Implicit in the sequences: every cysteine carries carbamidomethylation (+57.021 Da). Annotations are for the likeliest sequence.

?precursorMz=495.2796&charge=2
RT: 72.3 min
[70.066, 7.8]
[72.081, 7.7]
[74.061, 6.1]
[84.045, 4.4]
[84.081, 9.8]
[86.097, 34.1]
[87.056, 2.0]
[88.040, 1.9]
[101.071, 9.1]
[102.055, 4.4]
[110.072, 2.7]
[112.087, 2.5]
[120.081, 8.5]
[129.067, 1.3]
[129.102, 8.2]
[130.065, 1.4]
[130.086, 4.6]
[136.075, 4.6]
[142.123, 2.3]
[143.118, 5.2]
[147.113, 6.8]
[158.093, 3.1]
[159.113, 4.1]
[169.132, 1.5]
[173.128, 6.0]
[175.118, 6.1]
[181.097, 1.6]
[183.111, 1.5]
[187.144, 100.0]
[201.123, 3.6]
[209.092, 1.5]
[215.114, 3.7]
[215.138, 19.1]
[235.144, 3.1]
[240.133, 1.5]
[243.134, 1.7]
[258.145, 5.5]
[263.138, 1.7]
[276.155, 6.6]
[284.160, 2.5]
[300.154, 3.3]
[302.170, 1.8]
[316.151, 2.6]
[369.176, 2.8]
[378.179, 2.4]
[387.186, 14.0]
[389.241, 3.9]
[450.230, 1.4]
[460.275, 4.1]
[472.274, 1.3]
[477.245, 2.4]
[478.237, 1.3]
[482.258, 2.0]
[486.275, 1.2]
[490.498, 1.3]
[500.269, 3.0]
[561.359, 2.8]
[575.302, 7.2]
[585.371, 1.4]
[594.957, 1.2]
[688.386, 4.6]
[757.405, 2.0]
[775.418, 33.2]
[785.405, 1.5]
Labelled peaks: 147.113 -> y1 +K, 276.155 -> y2 +E, 389.241 -> y3 +I, 460.275 -> y4 +A, 575.302 -> y5 +D, 688.386 -> y6 +I, 775.418 -> y7 +S, 215.138 -> b2 +TL, 302.170 -> b3 +S, 129.102 -> y1-H2O, 130.086 -> y1-NH3, 258.145 -> y2-H2O, 757.405 -> y7-H2O, 284.160 -> b3-H2O, 74.061 -> a1, 187.144 -> a2, 486.275 -> parent-H2O++, 173.128 -> internal LS-CO, 183.111 -> internal LS-H2O, 201.123 -> internal LS, 243.134 -> internal IE, 300.154 -> internal IDA, 316.151 -> internal SID, 387.186 -> internal SIDA, 84.045 -> imm(E-H2O), 84.081 -> imm(K-NH3), 86.097 -> imm(L/I), 88.040 -> imm(D), 102.055 -> imm(E)
Possible peptides:
  TLSIDAIEK, firm, 99%
Modified residues: none
Chemical formula: C43H76N10O16
Mass error: +0.6 ppm
Intensity explained: 74%
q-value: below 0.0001
Organism: Bacillus atrophaeus
Precursor neutral mass: 988.545 Da

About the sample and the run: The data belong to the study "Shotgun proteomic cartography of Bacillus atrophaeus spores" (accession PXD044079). organism=Bacillus atrophaeus ATCC 9372. Recorded for this sample: strain: ATCC 9372; material: spores; extract: SDS-PAGE single band, trypsin digest. The enzyme used for digestion was trypsin. Acquired on Q Exactive HF.